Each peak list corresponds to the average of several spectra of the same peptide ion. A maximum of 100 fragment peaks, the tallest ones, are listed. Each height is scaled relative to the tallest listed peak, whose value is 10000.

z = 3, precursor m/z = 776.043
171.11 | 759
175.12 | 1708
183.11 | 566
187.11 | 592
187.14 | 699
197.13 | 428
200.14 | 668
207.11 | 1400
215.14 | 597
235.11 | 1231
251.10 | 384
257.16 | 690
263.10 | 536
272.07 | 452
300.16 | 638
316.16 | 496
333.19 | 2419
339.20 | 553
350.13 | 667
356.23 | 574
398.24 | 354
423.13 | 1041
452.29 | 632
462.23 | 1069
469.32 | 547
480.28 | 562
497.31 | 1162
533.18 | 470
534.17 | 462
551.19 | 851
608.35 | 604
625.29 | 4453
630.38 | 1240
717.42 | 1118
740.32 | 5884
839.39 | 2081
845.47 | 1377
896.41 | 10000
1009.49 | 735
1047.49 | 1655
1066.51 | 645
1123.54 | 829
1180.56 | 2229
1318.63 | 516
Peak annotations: 175.12 = y1 +R, 333.19 = y3 +GT, 462.23 = y4 +E, 625.29 = y5 +Y, 740.32 = y6 +D, 839.39 = y7 +V, 896.41 = y8 +G, 1009.49 = y9 +L, 1066.51 = y10 +G, 1123.54 = y11 +G, 1180.56 = y12 +G, 171.11 = b2 +LG, 497.31 = b5 +VNI, 1047.49 = b9, 316.16 = y3-NH3, 480.28 = b5-NH3, 608.35 = b6-NH3, 469.32 = a5, 235.11 = int FD-CO, 263.10 = int FD, 350.13 = int YEG, 423.13 = int C(+57.02)FD, 551.19 = int QC(+57.02)FD
Proposed sequence: LGVNIQC(+57.02)FDVGGGLGVDYEGTR
Conf.: confident
Not ruled out: none in contention
Monoisotopic mass: 2325.1059 Da
Matched intensity: 75%
Protein match: Biosynthetic arginine decarboxylase (speA, P21170)
Protein's organism: Escherichia coli
Residues the ladder does not order: L1-G2, V3-I5, Q6-D9, G20-T21

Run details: Taxonomy: Escherichia coli. Fragmented using HCD.